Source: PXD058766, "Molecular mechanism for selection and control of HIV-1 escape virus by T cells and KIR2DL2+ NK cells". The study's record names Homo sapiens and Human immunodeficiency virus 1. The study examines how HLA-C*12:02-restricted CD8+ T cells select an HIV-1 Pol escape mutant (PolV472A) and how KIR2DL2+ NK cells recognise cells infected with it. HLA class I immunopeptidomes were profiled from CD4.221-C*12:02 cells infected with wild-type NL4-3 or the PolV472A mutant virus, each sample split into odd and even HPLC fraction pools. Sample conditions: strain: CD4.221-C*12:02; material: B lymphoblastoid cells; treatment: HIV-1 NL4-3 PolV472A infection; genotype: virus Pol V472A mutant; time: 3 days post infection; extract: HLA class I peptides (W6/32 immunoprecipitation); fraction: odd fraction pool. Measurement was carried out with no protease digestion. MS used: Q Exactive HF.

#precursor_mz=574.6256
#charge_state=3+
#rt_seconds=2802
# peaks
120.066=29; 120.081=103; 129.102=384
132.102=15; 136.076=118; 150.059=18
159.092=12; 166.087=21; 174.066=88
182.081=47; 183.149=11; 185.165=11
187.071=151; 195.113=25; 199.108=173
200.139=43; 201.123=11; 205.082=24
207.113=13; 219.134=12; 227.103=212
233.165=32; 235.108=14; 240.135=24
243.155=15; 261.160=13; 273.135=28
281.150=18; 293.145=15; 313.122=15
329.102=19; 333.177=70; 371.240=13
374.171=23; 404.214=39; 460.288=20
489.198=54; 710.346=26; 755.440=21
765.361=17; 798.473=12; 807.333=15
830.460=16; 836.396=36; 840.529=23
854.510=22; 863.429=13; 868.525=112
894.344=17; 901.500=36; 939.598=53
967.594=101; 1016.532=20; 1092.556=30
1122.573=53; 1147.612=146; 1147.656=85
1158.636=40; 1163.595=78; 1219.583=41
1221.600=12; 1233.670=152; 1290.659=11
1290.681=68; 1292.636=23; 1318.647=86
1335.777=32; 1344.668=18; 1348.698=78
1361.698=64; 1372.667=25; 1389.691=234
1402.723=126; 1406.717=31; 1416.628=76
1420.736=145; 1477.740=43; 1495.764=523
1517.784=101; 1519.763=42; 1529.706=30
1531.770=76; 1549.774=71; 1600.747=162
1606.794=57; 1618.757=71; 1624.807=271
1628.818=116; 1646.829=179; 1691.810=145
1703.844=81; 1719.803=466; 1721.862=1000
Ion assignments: 205.082 (y2); 333.177 (y3); 404.214 (y4); 1233.670 (y11); 1348.698 (y12); 1495.764 (y13); 1624.807 (y14); 227.103 (b2); 374.171 (b3); 489.198 (b4); 1219.583 (b10); 1318.647 (b11); 1389.691 (b12); 1517.784 (b13); 1646.829 (b14); 187.071 (y2-H2O); 1158.636 (y10-H2O); 1606.794 (y14-H2O); 1372.667 (b12-NH3); 1628.818 (b14-H2O); 199.108 (a2); 1290.659 (a11); 1361.698 (a12); 1721.862 (precursor); 120.081 (imm(F))
Suggested sequence: PEFDGKRFQNVAKEG (near certain, 99%)
Modified residues: none
Monoisotopic mass: 1720.8533 Da
Cleavages seen: 9 of 14
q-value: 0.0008
Neutral mass: 1720.855 Da